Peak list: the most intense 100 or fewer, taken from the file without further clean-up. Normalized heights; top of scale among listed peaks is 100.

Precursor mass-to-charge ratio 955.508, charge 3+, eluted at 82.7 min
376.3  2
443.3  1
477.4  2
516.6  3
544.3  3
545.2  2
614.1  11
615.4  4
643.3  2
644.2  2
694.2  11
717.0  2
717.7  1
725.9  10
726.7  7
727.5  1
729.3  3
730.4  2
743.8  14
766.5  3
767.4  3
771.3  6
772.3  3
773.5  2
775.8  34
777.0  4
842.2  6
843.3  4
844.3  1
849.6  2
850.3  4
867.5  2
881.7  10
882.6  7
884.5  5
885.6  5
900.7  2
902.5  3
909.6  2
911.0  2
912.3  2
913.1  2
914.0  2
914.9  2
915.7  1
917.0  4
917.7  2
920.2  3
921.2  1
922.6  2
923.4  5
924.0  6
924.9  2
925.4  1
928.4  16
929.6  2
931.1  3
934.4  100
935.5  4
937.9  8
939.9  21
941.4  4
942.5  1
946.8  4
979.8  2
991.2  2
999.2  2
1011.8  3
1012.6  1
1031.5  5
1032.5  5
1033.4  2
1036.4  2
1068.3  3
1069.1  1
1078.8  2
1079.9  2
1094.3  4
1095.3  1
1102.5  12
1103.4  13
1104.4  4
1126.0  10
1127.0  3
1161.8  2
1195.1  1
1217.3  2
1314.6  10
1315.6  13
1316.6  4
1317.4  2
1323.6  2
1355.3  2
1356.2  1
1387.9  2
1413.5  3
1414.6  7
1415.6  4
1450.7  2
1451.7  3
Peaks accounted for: 775.8 y11 2+ | 1315.6 b11 | 1103.4 b9 | 1102.5 y17-H2O 2+ | 614.1 y3 | 725.9 y10 2+ | 1126.0 b19 2+ | 881.7 y13 2+ | 1414.6 b12 | 1032.5 b8 | 941.4 y6 | 1415.6 b12 iso1 | 1104.4 b9 iso1 | 1316.6 b11 iso1 | 917.0 y14 2+ | 1011.8 b17 2+ | 544.3 b4 | 729.3 y4 | 376.3 y1 | 1033.4 b8 iso1 | 942.5 y6 iso1
Match: [TMT6plex]-GGAEVQ[Deamidated]IFAPDVPQM[Oxidation]HVIDHTK[TMT6plex]
Confidence: 0.40
Also possible: [TMT6plex]-GGAEVQIFAPDVPQM[Oxidation]HVIDHTK[TMT6plex] as its M+1 isotope (confidence 0.25); [TMT6plex]-GGAEVQIFAPDVPQ[Deamidated]M[Oxidation]HVIDHTK[TMT6plex] (confidence 0.15)
Observed mass: 2863.502 Da

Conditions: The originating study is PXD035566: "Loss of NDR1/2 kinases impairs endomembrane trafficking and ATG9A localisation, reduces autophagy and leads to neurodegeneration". Taxon: Mus musculus. Conditions of this sample: strain: C57BL/6J background; material: hippocampus; time: postnatal day 20; extract: total proteome (phospho-enrichment flow-through), high-pH reversed-phase fraction; tmt mix: 5 control and 5 Ndr1/2 double knockout hippocampi; fraction: high-pH fraction 4. Enzyme used for proteolysis: trypsin. MS instrument: Orbitrap Eclipse | fragmentation: CID. MS2 resolution: low (0.5 m/z tolerance).